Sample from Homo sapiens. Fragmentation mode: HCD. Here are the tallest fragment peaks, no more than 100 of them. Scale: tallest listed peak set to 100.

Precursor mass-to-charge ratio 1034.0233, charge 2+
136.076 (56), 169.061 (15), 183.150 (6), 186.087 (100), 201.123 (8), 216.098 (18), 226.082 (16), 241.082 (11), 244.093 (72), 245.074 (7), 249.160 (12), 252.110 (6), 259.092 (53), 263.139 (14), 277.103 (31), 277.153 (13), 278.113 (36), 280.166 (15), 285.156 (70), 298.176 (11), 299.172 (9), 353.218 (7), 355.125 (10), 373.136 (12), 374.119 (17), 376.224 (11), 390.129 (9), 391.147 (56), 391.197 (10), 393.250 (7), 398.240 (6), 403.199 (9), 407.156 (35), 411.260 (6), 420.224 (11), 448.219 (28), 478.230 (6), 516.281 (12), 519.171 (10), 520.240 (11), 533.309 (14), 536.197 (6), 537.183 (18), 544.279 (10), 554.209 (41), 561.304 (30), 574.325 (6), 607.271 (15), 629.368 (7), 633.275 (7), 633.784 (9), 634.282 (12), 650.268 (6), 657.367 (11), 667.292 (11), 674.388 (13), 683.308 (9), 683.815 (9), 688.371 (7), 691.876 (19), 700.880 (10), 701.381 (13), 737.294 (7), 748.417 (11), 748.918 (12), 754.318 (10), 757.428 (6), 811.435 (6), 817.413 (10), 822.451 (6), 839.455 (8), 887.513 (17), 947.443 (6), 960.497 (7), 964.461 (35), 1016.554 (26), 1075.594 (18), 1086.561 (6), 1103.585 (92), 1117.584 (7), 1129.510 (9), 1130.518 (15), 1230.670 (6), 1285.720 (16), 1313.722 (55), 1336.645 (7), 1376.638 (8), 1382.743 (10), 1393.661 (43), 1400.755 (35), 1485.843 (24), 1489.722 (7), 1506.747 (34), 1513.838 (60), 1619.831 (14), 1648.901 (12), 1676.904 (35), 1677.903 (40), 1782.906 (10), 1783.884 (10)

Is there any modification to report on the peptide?
No modifications to list.

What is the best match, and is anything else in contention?
GQVYILGRESPLSLYNEE
Estimated probability: 99%

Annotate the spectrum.
- y(2)+, 277.103
- y(3)+, 391.147
- y(4)+, 554.209
- y(5)+, 667.292
- y(8)+, 964.461
- y(11)+, 1336.645
- y(12)+, 1393.661
- y(13)+, 1506.747
- y(14)+, 1619.831
- y(15)+, 1782.906
- b(2)+, 186.087
- b(3)+, 285.156
- b(4)+, 448.219
- b(5)+, 561.304
- b(6)+, 674.388
- b(8)+, 887.513
- b(9)+, 1016.554
- b(10)+, 1103.585
- b(12)+, 1313.722
- b(12)++, 657.367
- b(13)+, 1400.755
- b(13)++, 700.880
- b(14)+, 1513.838
- b(14)++, 757.428
- b(15)+, 1676.904
- b(17)++, 960.497
- y(2)-H2O+, 259.092
- y(3)-H2O+, 373.136
- y(3)-NH3+, 374.119
- y(4)-H2O+, 536.197
- y(4)-NH3+, 537.183
- y(5)-NH3+, 650.268
- y(6)-NH3+, 737.294
- y(8)-NH3+, 947.443
- y(12)-NH3+, 1376.638
- y(13)-NH3+, 1489.722
- b(2)-NH3+, 169.061
- b(5)-NH3+, 544.279
- b(10)-NH3+, 1086.561
- b(13)-H2O+, 1382.743
- b(13)-H2O++, 691.876
- b(14)-H2O++, 748.417
- a(4)+, 420.224
- a(5)+, 533.309
- a(10)+, 1075.594
- a(12)+, 1285.720
- a(14)+, 1485.843
- a(15)+, 1648.901
- int LS, 201.123
- int NE-CO, 216.098
- int NE-H2O, 226.082
- int NE, 244.093
- int YI-CO, 249.160
- int VY, 263.139
- int YI, 277.153
- int YN, 278.113
- int SPL-H2O, 280.166
- int SPL, 298.176
- int VYI, 376.224
- int QVY, 391.197
- int YNE, 407.156
- int PLSL, 411.260
- int SLYN, 478.230
- int LYNE, 520.240
- int PLSLY, 574.325
- int PLSLYN, 688.371
- immonium Y, 136.076
- b(13)++ 13C, 701.381
- b(14)-H2O++ 13C, 748.918
- b(15)+ 13C, 1677.903

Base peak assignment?
m/z 186.087 is assigned as b(2)+, that is, the first 2 residues (GQ), charge 1+.